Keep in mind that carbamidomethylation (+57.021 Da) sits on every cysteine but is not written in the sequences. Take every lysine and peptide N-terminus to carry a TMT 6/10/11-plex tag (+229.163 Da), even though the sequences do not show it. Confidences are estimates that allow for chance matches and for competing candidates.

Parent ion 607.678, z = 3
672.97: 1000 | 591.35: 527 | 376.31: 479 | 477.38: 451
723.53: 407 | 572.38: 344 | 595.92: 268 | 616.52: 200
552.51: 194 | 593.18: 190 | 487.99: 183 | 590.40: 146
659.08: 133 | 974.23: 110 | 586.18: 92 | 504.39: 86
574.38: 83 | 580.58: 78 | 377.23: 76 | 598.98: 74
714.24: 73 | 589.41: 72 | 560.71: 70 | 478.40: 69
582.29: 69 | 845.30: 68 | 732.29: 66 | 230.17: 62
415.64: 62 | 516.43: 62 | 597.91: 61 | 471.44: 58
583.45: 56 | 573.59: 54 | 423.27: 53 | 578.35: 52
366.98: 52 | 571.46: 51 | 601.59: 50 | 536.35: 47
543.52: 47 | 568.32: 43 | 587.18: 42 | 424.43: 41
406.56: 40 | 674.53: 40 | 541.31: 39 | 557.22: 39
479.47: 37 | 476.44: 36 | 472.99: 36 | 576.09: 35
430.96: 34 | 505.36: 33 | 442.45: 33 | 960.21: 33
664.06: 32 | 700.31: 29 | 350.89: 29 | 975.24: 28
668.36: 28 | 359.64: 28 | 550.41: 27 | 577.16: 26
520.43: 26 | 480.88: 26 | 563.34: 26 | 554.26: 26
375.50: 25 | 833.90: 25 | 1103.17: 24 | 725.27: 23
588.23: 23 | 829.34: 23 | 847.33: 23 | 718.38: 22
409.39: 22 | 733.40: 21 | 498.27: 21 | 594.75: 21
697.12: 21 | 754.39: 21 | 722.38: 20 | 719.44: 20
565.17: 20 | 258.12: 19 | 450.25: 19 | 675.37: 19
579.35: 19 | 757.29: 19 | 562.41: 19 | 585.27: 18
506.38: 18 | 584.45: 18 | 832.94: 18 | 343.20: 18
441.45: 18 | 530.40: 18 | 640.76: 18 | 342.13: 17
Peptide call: LQNM(ox)LEEQLTK
Estimated confidence: 0.99
Mods: oxidation on M4; Cleavages seen: 7 of 10; Taxon: Homo sapiens; Precursor neutral mass: 1820.012 Da; Stretches of unproven order: L1-Q2, N3-M4, L5-E6
Fragment matches: 376.31 [y1], 377.23 [y1 isotope], 471.44 [b2], 477.38 [y2], 478.40 [y2 isotope], 487.99 [b6++], 552.51 [b7++], 572.38 [y3-H2O], 590.40 [y3], 616.52 [b8++], 672.97 [b9++], 718.38 [y4], 723.53 [b10++], 732.29 [b4], 733.40 [b4 isotope], 974.23 [b6], 975.24 [b6 isotope]

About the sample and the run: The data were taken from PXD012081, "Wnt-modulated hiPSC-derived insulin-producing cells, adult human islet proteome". The sample derives from Homo sapiens. The sample: run type: fraction series; material: hiPSC-derived pancreatic endocrine cells and adult pancreatic islets (mixed in TMT pool); extract: basic pH reversed-phase peptide fraction. Digest: trypsin. Acquisition details: instrument Orbitrap Fusion, fragmentation CID. MS2 resolution: low (0.5 m/z tolerance).